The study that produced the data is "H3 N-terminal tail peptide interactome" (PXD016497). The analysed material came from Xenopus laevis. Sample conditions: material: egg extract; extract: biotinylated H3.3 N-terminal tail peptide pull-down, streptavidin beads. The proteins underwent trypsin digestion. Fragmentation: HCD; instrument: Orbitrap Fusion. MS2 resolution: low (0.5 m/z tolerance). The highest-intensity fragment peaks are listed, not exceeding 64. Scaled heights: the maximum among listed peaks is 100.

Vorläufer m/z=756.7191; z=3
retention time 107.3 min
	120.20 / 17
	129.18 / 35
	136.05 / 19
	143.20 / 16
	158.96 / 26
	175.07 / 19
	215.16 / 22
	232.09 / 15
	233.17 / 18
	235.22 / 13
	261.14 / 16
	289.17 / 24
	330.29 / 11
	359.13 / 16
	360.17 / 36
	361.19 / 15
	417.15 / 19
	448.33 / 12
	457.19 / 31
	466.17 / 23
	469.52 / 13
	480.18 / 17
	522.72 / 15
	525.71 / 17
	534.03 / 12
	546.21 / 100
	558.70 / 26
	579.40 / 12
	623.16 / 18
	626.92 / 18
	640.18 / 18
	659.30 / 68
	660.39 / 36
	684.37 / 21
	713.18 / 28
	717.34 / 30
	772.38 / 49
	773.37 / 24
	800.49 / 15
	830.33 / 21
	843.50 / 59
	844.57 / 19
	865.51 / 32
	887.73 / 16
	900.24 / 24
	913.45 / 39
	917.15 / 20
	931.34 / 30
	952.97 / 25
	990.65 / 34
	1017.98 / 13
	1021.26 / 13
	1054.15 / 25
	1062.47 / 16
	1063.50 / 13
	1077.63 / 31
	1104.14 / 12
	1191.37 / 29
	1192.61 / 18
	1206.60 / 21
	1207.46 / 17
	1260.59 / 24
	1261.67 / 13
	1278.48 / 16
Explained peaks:
| m/z | ion |
|---|---|
| 546.21 | y(5) |
| 659.30 | y(6) |
| 843.50 | y(8) |
| 772.38 | y(7) |
| 913.45 | b(9)-H2O |
| 660.39 | y(6) 13C |
| 360.17 | y(4) |
| 990.65 | b(18) 2+ or y(9) |
| 931.34 | b(9) |
| 717.34 | b(7) |
| 713.18 | b(13) 2+ |
| 158.96 | imm(W) |
| 773.37 | y(7) 13C |
| 1260.59 | b(12)-H2O |
| 289.17 | y(3) |
| 466.17 | b(9) 2+ |
| 830.33 | b(8) |
| 1206.60 | y(11) |
| 844.57 | y(8) 13C |
| 175.07 | y(1) |
| 1207.46 | y(11) 13C |
| 1278.48 | b(12) |
| 1062.47 | b(10) |
| 359.13 | b(7) 2+ |
| 232.09 | y(2) |
| 522.72 | b(10)-H2O 2+ |
| 1063.50 | b(10) 13C |
| 1261.67 | b(12)-H2O 13C |
| 330.29 | y(6) 2+ |
Match: DRLSASSLTMESFALLWAGGR, very strong, 99%
Monoisotopic mass: 2267.1369 Da
Backbone bonds with an ion: 13 of 20
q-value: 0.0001
Observed mass: 2267.135 Da